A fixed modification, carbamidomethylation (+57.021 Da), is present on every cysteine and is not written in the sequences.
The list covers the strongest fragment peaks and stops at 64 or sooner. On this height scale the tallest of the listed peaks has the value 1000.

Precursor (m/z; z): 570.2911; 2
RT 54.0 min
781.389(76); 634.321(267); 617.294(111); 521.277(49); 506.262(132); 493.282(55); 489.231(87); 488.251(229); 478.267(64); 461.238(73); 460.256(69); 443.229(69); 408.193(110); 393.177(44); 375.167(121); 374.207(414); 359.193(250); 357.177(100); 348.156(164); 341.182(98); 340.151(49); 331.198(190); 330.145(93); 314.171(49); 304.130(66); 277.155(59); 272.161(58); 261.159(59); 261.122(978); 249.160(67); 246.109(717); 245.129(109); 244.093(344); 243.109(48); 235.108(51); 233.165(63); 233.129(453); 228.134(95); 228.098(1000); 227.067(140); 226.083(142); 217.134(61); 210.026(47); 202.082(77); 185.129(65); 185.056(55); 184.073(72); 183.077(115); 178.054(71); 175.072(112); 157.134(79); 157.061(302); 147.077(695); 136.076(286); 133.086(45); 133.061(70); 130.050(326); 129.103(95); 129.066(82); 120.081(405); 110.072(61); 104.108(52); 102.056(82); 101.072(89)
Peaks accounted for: 147.077 (y1 +Q); 261.122 (y2 +N); 374.207 (y3 +L); 634.321 (y5 +PY); 781.389 (y6 +F); 175.072 (b2 +SS); 246.109 (b3 +A); 359.193 (b4 +L); 506.262 (b5 +F); 129.066 (y1-H2O); 130.050 (y1-NH3); 243.109 (y2-H2O); 244.093 (y2-NH3); 357.177 (y3-NH3); 617.294 (y5-NH3); 157.061 (b2-H2O); 228.098 (b3-H2O); 341.182 (b4-H2O); 488.251 (b5-H2O); 331.198 (a4); 478.267 (a5); 157.134 (internal AL-CO); 185.129 (internal AL); 217.134 (internal FP-CO); 228.134 (internal LN); 233.165 (internal LF-CO); 245.129 (internal FP); 249.160 (internal YL-CO); 261.159 (internal LF); 272.161 (internal SAL); 277.155 (internal YL); 408.193 (internal FPY); 521.277 (internal LFPY); 101.072 (imm Q); 120.081 (imm F); 136.076 (imm Y)
Leading candidate: SSALFPYLNQ
Confidence: near certain
Alternative assignments: none in contention
Chemical formula: C53H78N12O16
Precursor mass error: +1.6 ppm
Matched intensity: 76%
Bonds covered: 7 of 9
Cleavage: one end was not made by the enzyme
Stretches of unproven order: P6-Y7

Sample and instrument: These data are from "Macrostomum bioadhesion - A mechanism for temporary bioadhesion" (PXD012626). This one is from Macrostomum lignano. Recorded for this sample: strain: DV1; material: tail tissue; extract: deglycosylated. The protease here was Lys-N. Fragment spectra were generated by HCD and measured on Q Exactive.